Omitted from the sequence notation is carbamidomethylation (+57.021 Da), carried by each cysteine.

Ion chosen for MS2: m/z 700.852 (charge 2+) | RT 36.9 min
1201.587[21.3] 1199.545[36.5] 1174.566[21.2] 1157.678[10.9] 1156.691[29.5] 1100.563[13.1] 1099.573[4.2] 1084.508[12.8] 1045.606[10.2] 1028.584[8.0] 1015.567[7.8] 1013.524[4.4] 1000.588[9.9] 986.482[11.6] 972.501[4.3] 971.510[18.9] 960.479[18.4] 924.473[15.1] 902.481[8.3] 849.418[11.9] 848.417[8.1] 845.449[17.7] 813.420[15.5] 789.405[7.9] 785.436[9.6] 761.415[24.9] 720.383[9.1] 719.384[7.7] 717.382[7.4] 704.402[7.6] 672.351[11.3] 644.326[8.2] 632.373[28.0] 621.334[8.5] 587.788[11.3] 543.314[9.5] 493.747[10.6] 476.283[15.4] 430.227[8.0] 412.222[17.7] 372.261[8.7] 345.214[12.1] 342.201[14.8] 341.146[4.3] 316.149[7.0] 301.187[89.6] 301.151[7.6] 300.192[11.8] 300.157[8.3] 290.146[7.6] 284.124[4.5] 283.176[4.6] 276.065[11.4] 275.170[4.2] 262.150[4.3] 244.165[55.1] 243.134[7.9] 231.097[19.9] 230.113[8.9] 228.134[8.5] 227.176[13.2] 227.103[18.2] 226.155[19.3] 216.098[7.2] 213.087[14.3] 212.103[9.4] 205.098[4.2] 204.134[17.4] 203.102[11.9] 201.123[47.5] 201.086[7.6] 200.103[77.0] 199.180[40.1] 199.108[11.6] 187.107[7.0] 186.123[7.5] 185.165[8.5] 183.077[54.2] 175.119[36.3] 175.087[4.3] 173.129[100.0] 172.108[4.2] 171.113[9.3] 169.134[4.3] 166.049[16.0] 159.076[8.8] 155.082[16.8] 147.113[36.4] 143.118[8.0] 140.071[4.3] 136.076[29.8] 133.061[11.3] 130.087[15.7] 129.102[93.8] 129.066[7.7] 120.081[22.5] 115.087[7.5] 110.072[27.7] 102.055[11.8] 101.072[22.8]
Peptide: AQTEGELELEPGK (confidence 99%)
Formula: C59H97N15O24
Calculated monoisotopic mass: 1399.6831 Da
Protein match: DUF4399 domain-containing protein (PANT1444_LOCUS18230, A0A7S0HYU8)
Location: 141-153
Protein's organism: Phaeocystis antarctica
Neutral mass: 1399.689 Da
Residues the ladder does not order: A1-Q2, G5-E6
What each peak is:
- 129.102: y1-H2O
- 301.187: y3
- 200.103: b2
- 183.077: b2-NH3
- 147.113: y1
- 101.072: immonium Q
- 1201.587: y11
- 971.510: y9
- 412.222: y4-H2O
- 204.134: y2
- 130.087: y1-NH3
- 1100.563: y10
- 102.055: immonium E
- 672.351: y6
- 785.436: y7
- 543.314: y5
- 300.157: internal-GEL
- 430.227: y4
- 301.151: b3
- 186.123: y2-H2O
- 187.107: y2-NH3
- 283.176: y3-H2O
- 284.124: b3-NH3
- 172.108: a2
Probable second peptide in the scan: IIDVDQGLKEDR (2+, m/z 700.88): y1 175.119, b2 227.176, y2 290.146, b3 342.201, y7 845.449, y8 960.479, y10 1174.566

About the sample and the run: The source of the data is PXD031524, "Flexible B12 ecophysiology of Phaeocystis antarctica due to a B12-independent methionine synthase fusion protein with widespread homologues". The sample derives from Phaeocystis antarctica. Digested with trypsin. MS used: Q Exactive.